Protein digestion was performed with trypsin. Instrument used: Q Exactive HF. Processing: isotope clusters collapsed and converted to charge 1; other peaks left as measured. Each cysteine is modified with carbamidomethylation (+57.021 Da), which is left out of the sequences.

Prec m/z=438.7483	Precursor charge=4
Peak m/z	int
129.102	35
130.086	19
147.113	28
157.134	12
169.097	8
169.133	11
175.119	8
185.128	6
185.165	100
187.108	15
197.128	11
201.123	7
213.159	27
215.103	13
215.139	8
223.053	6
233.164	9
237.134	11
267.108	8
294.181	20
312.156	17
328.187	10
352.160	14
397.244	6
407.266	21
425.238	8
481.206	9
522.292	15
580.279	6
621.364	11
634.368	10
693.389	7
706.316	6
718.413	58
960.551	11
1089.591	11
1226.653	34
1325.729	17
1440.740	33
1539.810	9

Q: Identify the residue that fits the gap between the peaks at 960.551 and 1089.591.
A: Taking the difference yields 129.040, in agreement with glutamate (E), residue mass 129.043.

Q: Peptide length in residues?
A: Peptide length = 15 residues.

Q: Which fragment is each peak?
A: 147.113 y1; 294.181 y2; 407.266 y3; 522.292 y4; 621.364 y5; 718.413 y6; 960.551 y8; 1089.591 y9; 1226.653 y10; 1325.729 y11; 1440.740 y12; 1539.810 y13; 213.159 b2; 129.102 y1-H2O; 130.086 y1-NH3; 185.165 a2; 169.133 int. PV-CO; 187.108 int. VD-CO; 197.128 int. PV; 215.103 int. VD; 237.134 int. VH; 267.108 int. HE; 312.156 int. PVD; 328.187 int. LVD; 352.160 int. DVH; 425.238 int. PVDL; 481.206 int. DVHE

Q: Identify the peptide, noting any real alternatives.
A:
1) VLVDVHENKPVDLFK [0.99]

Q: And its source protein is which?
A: Phosphotransferase (BJF96_g1963, A0AA44WN95), residues 315 to 329 (other genes whose proteins hold it: 1).